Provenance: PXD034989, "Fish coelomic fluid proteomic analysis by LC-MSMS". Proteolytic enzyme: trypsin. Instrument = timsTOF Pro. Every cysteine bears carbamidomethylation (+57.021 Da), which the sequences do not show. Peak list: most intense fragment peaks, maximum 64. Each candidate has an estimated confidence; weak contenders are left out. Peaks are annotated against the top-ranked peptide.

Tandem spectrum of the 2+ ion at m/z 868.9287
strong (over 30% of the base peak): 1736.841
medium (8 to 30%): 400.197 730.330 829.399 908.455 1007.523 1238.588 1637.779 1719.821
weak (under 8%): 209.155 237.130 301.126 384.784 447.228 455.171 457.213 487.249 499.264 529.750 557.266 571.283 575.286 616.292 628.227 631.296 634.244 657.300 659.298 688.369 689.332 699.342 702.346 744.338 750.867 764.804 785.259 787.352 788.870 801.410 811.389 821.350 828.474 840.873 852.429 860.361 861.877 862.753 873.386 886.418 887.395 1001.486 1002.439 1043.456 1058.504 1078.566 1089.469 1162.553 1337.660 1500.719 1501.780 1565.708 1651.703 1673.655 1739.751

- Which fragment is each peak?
  237.130: b2; 301.126: HY internal; 400.197: b3; 447.228: y5; 499.264: b4; 575.286: y6; 631.296: a5; 659.298: b5; 688.369: y7; 730.330: b6; 750.867: y14²⁺; 811.389: b7-H2O; 829.399: b7; 886.418: b8; 908.455: y9; 1007.523: y10; 1078.566: y11; 1162.553: b10; 1238.588: y12; 1337.660: y13; 1500.719: y14; 1637.779: y15; 1736.841: parent

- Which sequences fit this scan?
  VHYVCAVGYIQAGGSR
ID confidence: 99%

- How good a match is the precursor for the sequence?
  m/z (calc) = 868.9305; error = -2.1 ppm.

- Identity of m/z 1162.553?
  mz=1162.553; ion=b10; description=the first 10 residues (VHYVCAVGYI), charge 1+

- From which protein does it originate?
  Sushi domain-containing protein (A0A8D0ALH5, Sander lucioperca), residues 32 to 47.